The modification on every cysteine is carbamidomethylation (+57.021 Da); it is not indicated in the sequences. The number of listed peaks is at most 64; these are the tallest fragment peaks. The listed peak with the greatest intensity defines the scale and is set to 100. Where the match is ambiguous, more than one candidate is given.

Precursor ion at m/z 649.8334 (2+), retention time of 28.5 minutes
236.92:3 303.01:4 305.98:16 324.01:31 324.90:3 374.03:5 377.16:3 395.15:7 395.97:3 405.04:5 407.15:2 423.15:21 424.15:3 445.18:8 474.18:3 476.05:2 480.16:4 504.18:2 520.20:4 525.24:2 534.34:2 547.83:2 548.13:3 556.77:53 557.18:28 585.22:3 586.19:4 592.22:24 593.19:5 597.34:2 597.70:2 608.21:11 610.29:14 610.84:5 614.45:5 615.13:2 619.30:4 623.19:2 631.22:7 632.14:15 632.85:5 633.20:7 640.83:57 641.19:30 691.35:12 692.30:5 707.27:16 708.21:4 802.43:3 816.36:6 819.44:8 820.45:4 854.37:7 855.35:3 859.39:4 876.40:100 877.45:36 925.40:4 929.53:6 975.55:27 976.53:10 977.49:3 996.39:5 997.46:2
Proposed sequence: ADHVGQVFAAGAR
How sure: 99%
Modifications: none | Elemental formula: C56H87N19O17 | Calculated mass: 1297.6527 Da | Intensity explained: 72% | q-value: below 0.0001 | From protein: Thiamine-phosphate synthase (thiE, A0A7Y2W3G3) | Neutral mass: 1297.652 Da | Residues whose order the peaks leave open: A1-D2, G11-R13
Fragment assignments:
m/z 876.40: y9
m/z 640.83: prec-H2O²⁺
m/z 556.77: y11²⁺
m/z 877.45: y9 iso1
m/z 324.01: b3
m/z 975.55: y10
m/z 592.22: y6
m/z 423.15: b4
m/z 305.98: b3-H2O
m/z 707.27: b7
m/z 691.35: y7
m/z 608.21: b6
m/z 976.53: y10 iso1
m/z 445.18: y5
m/z 819.44: y8
m/z 854.37: b8
m/z 395.15: a4
m/z 405.04: b4-H2O
m/z 692.30: y7 iso1
m/z 996.39: b10
m/z 593.19: y6 iso1
m/z 820.45: y8 iso1
m/z 859.39: y9-NH3
m/z 925.40: b9
m/z 480.16: b5
m/z 708.21: b7 iso1
m/z 802.43: y8-NH3
m/z 855.35: b8 iso1
m/z 424.15: b4 iso1
m/z 997.46: b10 iso1

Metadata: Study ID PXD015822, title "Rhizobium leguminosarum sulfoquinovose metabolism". The specimen is from Rhizobium cf. leguminosarum. Sample conditions: material: whole cell lysate; treatment: sulfoquinovose. enzyme=trypsin. MS instrument: LTQ Orbitrap Elite | fragmentation: CID. MS2 resolution: low (0.5 m/z tolerance).